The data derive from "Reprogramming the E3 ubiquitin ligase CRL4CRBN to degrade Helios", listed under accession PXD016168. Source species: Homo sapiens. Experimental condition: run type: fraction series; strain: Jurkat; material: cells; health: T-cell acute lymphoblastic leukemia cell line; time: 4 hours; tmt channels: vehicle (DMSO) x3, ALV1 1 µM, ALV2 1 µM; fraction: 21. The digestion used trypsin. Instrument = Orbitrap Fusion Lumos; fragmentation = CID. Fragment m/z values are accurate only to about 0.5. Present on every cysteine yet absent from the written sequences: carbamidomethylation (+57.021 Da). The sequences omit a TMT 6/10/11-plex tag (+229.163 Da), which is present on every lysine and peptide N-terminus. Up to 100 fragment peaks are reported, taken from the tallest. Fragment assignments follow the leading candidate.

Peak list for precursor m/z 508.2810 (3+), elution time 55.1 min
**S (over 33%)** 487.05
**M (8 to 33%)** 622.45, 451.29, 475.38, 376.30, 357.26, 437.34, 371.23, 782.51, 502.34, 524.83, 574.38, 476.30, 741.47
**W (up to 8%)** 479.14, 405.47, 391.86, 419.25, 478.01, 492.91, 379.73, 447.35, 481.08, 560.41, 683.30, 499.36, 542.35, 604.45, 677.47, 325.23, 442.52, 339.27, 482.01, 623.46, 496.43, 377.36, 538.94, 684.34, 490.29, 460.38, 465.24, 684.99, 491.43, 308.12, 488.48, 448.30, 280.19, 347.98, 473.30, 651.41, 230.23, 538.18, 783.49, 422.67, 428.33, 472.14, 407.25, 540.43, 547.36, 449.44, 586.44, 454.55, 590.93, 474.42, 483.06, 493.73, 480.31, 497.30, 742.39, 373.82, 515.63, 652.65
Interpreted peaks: 376.30 is y1 +K | 475.38 is y2 +V | 622.45 is y3 +F | 782.51 is y4 +C | 391.86 is y4(2+) | 741.47 is b5 | 371.23 is b5(2+) | 451.29 is b6(2+) +C | 524.83 is b7(2+) +F | 574.38 is b8(2+) +V | 502.34 is prec-H2O(3+) | 377.36 is y1 M+1 | 476.30 is y2 M+1 | 623.46 is y3 M+1 | 742.39 is b5 M+1 | 783.49 is y4 M+1
Putative peptide: LGM[Oxidation]GHCFVK
Assignment confidence: very high
Molecular formula: C62[13C]8H113N15[15N]2O16S2 | Calculated monoisotopic mass: 1521.8202 Da | Precursor mass error: +0.7 ppm | Explained intensity: 41% | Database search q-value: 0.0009 | Protein match: RNA polymerase-associated protein CTR9 homolog (CTR9, Q6PD62) | Position in protein: 202-210 | Observed mass: 1521.821 Da | Order taken from the database: L1-H5